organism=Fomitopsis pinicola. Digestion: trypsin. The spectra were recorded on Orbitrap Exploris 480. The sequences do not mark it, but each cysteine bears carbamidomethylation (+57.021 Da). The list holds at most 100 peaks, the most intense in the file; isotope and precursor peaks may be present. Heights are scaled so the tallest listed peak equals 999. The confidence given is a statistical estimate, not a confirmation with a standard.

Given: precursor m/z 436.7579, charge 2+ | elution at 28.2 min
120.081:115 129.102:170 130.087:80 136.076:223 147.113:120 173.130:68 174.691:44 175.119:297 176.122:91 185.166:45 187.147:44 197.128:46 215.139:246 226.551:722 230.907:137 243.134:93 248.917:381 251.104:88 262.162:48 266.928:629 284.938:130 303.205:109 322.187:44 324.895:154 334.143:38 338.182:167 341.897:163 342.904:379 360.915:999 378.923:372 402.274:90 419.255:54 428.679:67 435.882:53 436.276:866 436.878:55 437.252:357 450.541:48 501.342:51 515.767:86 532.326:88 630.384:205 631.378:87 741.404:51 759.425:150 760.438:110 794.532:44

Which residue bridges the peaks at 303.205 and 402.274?
The spacing comes out at 99.069. That corresponds to valine (V), residue mass 99.068.

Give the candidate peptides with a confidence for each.
LEEVVGVK
ID confidence: firm

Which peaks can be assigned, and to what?
y1-H2O = 129.102, y1-NH3 = 130.087, y1 = 147.113, a2 = 215.139, b2 = 243.134, y3 = 303.205, y4 = 402.274, y5 = 501.342, y6 = 630.384, y7-H2O = 741.404, y7 = 759.425

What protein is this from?
phosphomevalonate kinase (FOMPIDRAFT_62407, S8DT25, Fomitopsis schrenkii), residues 512 to 519.